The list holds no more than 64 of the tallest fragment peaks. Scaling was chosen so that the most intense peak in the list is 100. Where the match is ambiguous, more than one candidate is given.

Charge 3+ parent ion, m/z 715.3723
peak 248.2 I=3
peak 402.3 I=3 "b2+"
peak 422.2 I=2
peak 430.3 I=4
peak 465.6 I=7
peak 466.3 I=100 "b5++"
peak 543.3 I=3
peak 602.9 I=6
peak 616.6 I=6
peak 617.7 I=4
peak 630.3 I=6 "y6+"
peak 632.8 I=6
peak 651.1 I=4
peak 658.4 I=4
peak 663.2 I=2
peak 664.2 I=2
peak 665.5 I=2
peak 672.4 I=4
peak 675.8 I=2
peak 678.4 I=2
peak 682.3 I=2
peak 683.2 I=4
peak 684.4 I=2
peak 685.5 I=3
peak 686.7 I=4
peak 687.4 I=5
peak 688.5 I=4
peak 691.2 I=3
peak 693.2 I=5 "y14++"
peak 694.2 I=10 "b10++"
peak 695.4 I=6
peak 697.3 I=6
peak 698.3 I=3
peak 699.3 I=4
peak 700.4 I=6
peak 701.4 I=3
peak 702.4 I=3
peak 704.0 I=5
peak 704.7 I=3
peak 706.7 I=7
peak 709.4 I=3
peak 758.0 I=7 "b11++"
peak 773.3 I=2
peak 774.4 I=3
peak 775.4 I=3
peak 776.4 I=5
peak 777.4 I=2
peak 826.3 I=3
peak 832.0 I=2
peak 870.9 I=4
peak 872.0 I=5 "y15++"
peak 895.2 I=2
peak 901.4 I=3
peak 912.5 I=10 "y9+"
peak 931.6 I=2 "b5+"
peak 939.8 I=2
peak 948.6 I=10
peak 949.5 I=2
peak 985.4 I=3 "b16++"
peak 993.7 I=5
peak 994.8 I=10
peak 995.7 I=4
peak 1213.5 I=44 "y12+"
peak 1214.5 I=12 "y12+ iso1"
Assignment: (+229.16)-GDK(+229.16)GDPGFPGQPGM(+15.99)PGR
How sure: fairly high
Mods: a TMT 6/10/11-plex tag on the N-terminus, a TMT 6/10/11-plex tag on K3 and oxidation on M14
Elemental formula: C87[13C]8H148N24[15N]2O28S
Monoisotopic mass: 2143.0886 Da
Matched intensity: 51%
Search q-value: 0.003
Taxon: Mus musculus
Measured neutral mass: 2143.095 Da
Residues the ladder does not order: G1-D2, G4-D5, P6-F8, P9-G10, P12-G16

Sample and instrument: This one is from Mus musculus. Protein cleavage by trypsin. Fragment spectra were generated by CID and measured on LTQ Orbitrap Velos. The fragment scans are low resolution (about ±0.5 m/z).